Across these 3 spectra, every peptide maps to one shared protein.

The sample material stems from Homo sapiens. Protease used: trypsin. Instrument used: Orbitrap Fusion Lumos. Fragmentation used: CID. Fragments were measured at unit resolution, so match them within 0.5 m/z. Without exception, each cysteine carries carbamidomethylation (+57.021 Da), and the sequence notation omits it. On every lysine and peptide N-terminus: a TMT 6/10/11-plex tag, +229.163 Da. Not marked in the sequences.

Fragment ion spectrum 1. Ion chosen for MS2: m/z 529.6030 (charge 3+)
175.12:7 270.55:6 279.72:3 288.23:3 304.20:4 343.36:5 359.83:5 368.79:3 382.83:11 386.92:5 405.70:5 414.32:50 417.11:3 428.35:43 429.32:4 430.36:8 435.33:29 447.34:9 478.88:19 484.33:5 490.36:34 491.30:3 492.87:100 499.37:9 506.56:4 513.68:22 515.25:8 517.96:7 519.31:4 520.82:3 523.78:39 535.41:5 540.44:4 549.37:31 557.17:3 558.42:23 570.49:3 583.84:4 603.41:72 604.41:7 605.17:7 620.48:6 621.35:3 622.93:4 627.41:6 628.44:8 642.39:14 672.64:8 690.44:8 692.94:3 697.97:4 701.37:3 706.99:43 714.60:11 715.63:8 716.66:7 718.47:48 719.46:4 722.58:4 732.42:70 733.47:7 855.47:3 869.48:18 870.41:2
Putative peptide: LSQCHELWER
ID confidence: 0.99
Explained peaks: 175.12 y1, 304.20 y2, 490.36 y3, 603.41 y4, 732.42 y5, 869.48 y6, 435.33 y6²⁺, 515.25 y7²⁺, 622.93 y9²⁺, 343.36 b1, 430.36 b2, 558.42 b3, 718.47 b4, 855.47 b5, 428.35 b5²⁺, 492.87 b6²⁺, 549.37 b7²⁺, 642.39 b8²⁺, 706.99 b9²⁺, 701.37 b4-NH3, 523.78 p-H2O³⁺, 491.30 y3 M+1, 604.41 y4 M+1, 719.46 b4 M+1, 733.47 y5 M+1, 870.41 y6 M+1

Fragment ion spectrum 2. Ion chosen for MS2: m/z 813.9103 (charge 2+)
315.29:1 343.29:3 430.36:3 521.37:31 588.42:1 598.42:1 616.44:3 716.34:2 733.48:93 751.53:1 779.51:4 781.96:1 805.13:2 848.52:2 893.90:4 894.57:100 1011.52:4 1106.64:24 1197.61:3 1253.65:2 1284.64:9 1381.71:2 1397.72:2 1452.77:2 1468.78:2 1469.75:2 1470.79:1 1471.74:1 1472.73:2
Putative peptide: LSWYDPDFQAR
ID confidence: 0.99
Explained peaks: 521.37 y4, 733.48 y6, 1011.52 y8, 1197.61 y9, 1284.64 y10, 343.29 b1, 430.36 b2, 616.44 b3, 779.51 b4, 894.57 b5, 1106.64 b7, 1253.65 b8, 1381.71 b9, 1452.77 b10, 598.42 b3-H2O, 315.29 a1, 588.42 a3, 805.13 p-H2O²⁺

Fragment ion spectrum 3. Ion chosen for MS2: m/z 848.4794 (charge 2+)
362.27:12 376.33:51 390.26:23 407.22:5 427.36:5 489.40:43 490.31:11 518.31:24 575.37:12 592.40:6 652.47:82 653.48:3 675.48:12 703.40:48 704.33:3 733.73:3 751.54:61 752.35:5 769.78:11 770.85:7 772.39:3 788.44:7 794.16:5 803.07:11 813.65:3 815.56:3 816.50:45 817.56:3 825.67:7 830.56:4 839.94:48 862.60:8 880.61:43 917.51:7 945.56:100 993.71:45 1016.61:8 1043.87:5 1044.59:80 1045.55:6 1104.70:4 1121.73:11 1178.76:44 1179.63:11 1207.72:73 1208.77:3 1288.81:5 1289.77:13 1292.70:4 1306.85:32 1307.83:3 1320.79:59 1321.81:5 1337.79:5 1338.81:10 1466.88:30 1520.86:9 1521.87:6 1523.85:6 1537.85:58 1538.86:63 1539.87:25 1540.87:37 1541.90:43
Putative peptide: CQGQLEVYLK
ID confidence: 0.99
Explained peaks: 376.33 y1, 489.40 y2, 652.47 y3, 751.54 y4, 880.61 y5, 993.71 y6, 1121.73 y7, 1178.76 y8, 1306.85 y9, 390.26 b1, 518.31 b2, 575.37 b3, 703.40 b4, 816.50 b5, 945.56 b6, 1044.59 b7, 1207.72 b8, 1320.79 b9, 862.60 y5-H2O, 1104.70 y7-NH3, 1288.81 y9-H2O, 1289.77 y9-NH3, 362.27 a1, 675.48 a4, 788.44 a5, 917.51 a6, 1016.61 a7, 1292.70 a9, 839.94 p-H2O²⁺, 653.48 y3 M+1, 704.33 b4 M+1, 752.35 y4 M+1, 817.56 b5 M+1, 1045.55 b7 M+1, 1179.63 y8 M+1, 1208.77 b8 M+1, 1307.83 y9 M+1, 1321.81 b9 M+1

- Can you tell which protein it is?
  T-cell surface glycoprotein CD5 (CD5, P06127).

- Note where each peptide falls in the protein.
  LSWYDPDFQAR (26-36), CQGQLEVYLK (44-53), LSQCHELWER (347-356).

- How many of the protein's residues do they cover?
  31 of 495 residues covered (6%).